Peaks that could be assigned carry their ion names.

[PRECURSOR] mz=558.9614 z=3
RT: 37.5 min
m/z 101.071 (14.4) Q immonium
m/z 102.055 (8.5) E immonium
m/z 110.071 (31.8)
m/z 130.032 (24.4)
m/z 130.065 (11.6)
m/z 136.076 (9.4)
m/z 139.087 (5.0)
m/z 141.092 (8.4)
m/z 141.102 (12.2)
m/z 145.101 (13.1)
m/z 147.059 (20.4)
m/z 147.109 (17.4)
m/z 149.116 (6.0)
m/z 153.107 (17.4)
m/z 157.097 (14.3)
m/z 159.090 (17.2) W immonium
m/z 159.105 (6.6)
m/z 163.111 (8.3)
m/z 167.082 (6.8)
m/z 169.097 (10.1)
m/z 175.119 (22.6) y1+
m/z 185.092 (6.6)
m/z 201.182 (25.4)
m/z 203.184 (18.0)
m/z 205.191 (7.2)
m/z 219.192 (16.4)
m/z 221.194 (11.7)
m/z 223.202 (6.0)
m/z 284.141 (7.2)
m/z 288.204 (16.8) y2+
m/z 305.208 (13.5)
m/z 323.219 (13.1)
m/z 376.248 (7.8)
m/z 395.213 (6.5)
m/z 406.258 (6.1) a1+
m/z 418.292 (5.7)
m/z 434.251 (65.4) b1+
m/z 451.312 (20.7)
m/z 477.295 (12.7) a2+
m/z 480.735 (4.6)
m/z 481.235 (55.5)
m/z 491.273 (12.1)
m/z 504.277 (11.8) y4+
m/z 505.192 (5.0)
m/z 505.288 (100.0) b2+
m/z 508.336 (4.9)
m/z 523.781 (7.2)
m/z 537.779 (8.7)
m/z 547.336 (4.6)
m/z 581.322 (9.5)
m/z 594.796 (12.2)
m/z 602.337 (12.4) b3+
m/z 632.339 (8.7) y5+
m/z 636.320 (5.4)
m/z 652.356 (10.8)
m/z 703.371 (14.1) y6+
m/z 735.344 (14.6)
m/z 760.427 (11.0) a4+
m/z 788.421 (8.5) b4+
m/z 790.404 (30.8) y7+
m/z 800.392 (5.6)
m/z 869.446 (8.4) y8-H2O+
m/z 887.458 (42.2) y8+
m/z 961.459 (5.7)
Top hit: [+304.2054]-EAPWPSAQSEIR
Probability correct: 99%
Runners-up: nothing close
Mods: an iTRAQ 8-plex tag on the N-terminus
Chemical formula: C67[13C]7H115N20[15N]O23
Monoisotopic mass: 1673.8680 Da
Explained intensity: 43%
Bond coverage: 10 of 11
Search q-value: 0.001
Observed mass: 1673.862 Da

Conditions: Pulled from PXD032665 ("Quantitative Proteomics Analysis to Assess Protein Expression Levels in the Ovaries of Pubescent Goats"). Organism(s): Capra hircus. Sample conditions: strain: Anhui white goat; material: ovary; itraq mix: prepubertal and pubertal ovaries. Peptides were generated by digestion with trypsin. What were the spectra measured on? Q Exactive HF.